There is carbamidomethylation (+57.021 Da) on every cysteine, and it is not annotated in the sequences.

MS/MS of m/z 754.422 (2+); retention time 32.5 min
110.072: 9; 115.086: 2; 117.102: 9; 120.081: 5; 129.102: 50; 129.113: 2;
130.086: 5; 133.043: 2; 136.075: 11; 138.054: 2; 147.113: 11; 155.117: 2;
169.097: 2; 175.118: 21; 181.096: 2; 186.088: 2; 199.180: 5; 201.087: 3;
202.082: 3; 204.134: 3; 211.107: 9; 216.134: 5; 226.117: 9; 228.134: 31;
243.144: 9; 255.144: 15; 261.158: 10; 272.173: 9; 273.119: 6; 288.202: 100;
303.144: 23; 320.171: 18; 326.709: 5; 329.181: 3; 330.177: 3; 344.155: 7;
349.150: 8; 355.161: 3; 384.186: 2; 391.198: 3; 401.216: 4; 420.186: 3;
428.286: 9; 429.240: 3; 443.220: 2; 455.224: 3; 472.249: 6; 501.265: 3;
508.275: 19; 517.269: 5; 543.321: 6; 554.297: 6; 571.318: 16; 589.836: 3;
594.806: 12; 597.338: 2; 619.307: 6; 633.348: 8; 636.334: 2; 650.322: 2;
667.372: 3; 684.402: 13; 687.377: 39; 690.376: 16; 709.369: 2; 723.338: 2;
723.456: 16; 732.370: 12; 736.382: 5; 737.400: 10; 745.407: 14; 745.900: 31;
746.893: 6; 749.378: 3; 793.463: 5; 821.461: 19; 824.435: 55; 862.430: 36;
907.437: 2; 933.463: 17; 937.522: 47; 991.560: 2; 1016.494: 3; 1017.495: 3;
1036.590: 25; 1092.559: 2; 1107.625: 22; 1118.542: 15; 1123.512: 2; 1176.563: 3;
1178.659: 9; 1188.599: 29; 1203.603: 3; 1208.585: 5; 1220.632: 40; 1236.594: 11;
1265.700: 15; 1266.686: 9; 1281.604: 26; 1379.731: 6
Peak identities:
175.118 y1 +R
288.202 y2 +L
517.269 y4 +ND
687.377 y6 +GI
824.435 y7 +H
937.522 y8 +L
1036.590 y9 +V
1107.625 y10 +A
1178.659 y11 +A
589.836 y11^2
1265.700 y12 +S
633.348 y12^2
1379.731 y13 +N
690.376 y13^2
243.144 b2 +KN
330.177 b3 +S
401.216 b4 +A
472.249 b5 +A
571.318 b6 +V
684.402 b7 +L
821.461 b8 +H
991.560 b10 +GI
1220.632 b12 +ND
667.372 b13^2 +L
226.117 b2-17
384.186 b4-17
455.224 b5-17
554.297 b6-17
1203.603 b12-17
543.321 a6
793.463 a8
745.407 prec-18^2
745.900 prec-17^2
202.082 int NS
228.134 int IN
273.119 int NSA
329.181 int SAAV
344.155 int NSAA
110.072 imm. H
129.113 imm. R
Proposed peptides:
* KNSAAVLHGINDLR [high, 99%]
Backbone bonds with an ion: 11 of 13; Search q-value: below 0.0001; Protein match: Sorbitol dehydrogenase (A0A7M7Q3E8); Location: 4-17; Protein's organism: Nasonia vitripennis; Observed mass: 1506.829 Da; Order not shown by the fragments: G9-I10, N11-D12

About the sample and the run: The sample under study is from Nasonia vitripennis. The peptides come from proteins digested with trypsin. Spectra were acquired on Q Exactive HF.